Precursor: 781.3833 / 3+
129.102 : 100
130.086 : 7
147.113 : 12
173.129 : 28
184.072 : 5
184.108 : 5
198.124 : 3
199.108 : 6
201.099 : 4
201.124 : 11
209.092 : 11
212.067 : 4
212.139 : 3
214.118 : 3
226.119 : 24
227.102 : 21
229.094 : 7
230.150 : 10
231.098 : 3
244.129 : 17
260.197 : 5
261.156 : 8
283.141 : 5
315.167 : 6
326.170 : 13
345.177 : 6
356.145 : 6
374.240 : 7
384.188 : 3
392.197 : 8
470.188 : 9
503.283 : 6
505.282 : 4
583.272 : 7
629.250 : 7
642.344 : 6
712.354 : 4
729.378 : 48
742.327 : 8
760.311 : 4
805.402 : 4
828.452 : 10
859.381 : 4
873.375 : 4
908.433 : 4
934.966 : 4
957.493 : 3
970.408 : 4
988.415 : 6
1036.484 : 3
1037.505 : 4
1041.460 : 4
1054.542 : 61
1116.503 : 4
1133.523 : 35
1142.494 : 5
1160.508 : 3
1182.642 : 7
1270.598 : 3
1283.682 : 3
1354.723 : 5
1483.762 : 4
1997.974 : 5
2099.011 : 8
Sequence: DKTEGDNVEATKPEVPEENLK (99%)
Modified residues: none; Mass error: -0.2 ppm; Matched intensity: 70%; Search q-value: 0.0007; Order taken from the database: D1-K2, G5-N7, P16-E17
What each peak is:
  129.102 y1-H2O
  130.086 y1-NH3
  147.113 y1
  212.139 internal KT-H2O
  214.118 internal NV
  226.119 b2-H2O
  227.102 b2-NH3
  230.150 internal KT
  231.098 internal TE
  244.129 b2
  260.197 y2
  326.170 internal PEV
  345.177 b3
  356.145 internal PEE
  374.240 y3
  470.188 internal PEEN
  503.283 y4
  583.272 internal PEENL
  642.344 y11 2+
  712.354 y6-NH3
  729.378 y6
  760.311 b7
  828.452 y7
  859.381 b8
  934.966 y17 2+
  957.493 y8
  970.408 b9-H2O
  988.415 b9
  1054.542 y9
  1142.494 b11-H2O
  1160.508 b11
  1182.642 y10
  1270.598 b12-H2O
  1283.682 y11
  1354.723 y12
  1483.762 y13
  1997.974 y18
  2099.011 y19

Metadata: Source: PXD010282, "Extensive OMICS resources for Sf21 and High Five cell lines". The study's record names Spodoptera frugiperda and Trichoplusia ni. Recorded for this sample: strain: Sf21; material: cells; extract: tryptic peptides, high pH reversed-phase prefractionated; method: MaxQuant Andromeda peak list, HCD FTMS. Cleavage enzyme: trypsin. Fragment peaks have been charge-reduced to 1+ wherever their charge could be determined.